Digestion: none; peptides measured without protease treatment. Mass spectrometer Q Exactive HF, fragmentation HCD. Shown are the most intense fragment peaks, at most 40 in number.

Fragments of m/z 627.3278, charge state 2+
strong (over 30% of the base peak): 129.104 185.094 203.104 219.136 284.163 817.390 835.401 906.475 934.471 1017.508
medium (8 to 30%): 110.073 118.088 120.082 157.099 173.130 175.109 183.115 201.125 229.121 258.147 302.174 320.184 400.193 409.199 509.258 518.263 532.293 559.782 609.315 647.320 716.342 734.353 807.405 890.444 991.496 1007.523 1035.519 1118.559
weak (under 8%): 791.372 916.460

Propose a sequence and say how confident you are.
RLFDDSTVTTV (prob. 0.99)

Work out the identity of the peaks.
118.09 y1
120.08 Imm-F
175.11 int TT-CO
185.09 int TT-H2O
201.13 y2-H2O
203.10 int TT
219.14 y2
302.17 y3-H2O
320.18 y3
409.20 b7-H2O++
509.26 b9-H2O++
518.26 b9++
532.29 b4
559.78 b10-H2O++
647.32 b5
716.34 b6-H2O
734.35 b6
807.41 a7
817.39 b7-H2O
835.40 b7
906.48 a8
916.46 b8-H2O
934.47 b8
1007.52 a9
1017.51 b9-H2O
1035.52 b9
1118.56 b10-H2O